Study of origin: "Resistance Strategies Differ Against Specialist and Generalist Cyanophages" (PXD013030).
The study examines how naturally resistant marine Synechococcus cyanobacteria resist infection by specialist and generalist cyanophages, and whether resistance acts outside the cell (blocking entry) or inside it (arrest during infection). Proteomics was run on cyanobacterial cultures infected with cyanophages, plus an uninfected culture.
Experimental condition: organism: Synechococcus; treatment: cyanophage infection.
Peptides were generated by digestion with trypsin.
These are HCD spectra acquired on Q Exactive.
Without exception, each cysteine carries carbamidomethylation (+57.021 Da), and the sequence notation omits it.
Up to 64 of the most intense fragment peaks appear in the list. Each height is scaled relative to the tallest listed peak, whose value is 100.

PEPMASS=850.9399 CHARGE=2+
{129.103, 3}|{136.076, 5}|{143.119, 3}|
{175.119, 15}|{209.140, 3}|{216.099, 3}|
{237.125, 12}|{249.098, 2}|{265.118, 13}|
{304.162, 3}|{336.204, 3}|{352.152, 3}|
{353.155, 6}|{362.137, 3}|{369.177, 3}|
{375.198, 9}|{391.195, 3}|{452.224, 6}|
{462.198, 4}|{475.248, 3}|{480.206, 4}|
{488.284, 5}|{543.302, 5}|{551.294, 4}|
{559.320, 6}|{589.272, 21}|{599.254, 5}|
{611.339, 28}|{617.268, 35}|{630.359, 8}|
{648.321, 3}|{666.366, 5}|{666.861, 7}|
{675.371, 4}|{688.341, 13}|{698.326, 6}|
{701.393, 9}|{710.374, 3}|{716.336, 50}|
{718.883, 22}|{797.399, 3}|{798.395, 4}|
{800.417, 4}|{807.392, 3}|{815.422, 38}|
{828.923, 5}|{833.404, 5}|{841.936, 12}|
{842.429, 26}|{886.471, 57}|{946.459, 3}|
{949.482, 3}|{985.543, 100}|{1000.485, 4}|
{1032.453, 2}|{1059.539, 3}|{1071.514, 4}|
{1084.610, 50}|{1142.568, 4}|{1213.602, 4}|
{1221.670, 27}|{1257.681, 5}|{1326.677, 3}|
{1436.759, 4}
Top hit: TYSQHVVANAAALAER - very high, 99%
Molecular formula: C73H117N23O24
Bonds covered: 14 of 15
Neutral mass: 1699.865 Da
Order not fixed by the main ion series: A8-N9
Marked peaks: [(136.08, "imm Y"), (175.12, "y1+"), (216.10, "internal SQ"), (237.13, "a2+"), (265.12, "b2+"), (304.16, "y2+"), (336.20, "internal HVV"), (352.15, "b3+"), (353.16, "internal SQH"), (375.20, "y3+"), (452.22, "internal SQHV"), (462.20, "b4-H2O+"), (480.21, "b4+"), (488.28, "y4+"), (559.32, "y5+"), (589.27, "a5+"), (599.25, "b5-H2O+"), (611.34, "y12++"), (617.27, "b5+"), (630.36, "y6+"), (666.37, "y13-H2O++"), (666.86, "y13-NH3++"), (675.37, "y13++"), (688.34, "a6+"), (698.33, "b6-H2O+"), (701.39, "y7+"), (710.37, "y14-NH3++"), (716.34, "b6+"), (718.88, "y14++"), (797.40, "b7-H2O+"), (800.42, "y15++"), (841.94, "precursor-H2O++"), (842.43, "precursor-NH3++"), (886.47, "y9+"), (985.54, "y10+"), (1000.49, "b9+"), (1071.51, "b10+"), (1084.61, "y11+"), (1142.57, "b11+"), (1213.60, "b12+"), (1221.67, "y12+"), (1326.68, "b13+"), (1436.76, "y14+")]